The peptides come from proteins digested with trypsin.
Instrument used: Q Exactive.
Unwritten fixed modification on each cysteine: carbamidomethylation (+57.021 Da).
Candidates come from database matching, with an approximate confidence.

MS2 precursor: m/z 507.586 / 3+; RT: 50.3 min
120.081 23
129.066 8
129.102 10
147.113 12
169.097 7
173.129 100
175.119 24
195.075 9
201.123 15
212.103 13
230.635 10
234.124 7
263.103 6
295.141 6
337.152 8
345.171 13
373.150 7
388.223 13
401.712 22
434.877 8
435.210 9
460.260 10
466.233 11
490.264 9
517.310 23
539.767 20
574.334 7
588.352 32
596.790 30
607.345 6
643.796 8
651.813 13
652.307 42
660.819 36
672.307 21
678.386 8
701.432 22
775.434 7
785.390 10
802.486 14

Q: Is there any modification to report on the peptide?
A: No modification to report.

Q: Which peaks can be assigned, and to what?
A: 173.129 [a2]; 652.307 [y11-NH3^2]; 660.819 [y11^2]; 596.790 [y10^2]; 175.119 [y1]; 120.081 [imm. F]; 401.712 [y7^2]; 672.307 [y6-NH3]; 539.767 [y9^2]; 201.123 [b2]; 345.171 [y6^2]; 651.813 [y11-H2O^2]; 466.233 [y8^2]; 785.390 [y7-NH3]; 230.635 [y3^2]; 460.260 [y3]

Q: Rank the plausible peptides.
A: SLQNFEIGGDRER 99%

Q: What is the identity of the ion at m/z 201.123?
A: Peak at m/z 201.123, assigned b2: the first 2 residues (SL), charge 1+.

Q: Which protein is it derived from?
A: fumarate hydratase (LOC101265278, A0A3Q7I742), residues 59 to 71.

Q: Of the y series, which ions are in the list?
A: y1, y3, y6, y7, y8, y9, y10 and y11.

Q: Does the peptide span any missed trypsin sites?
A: n = 1; after R11.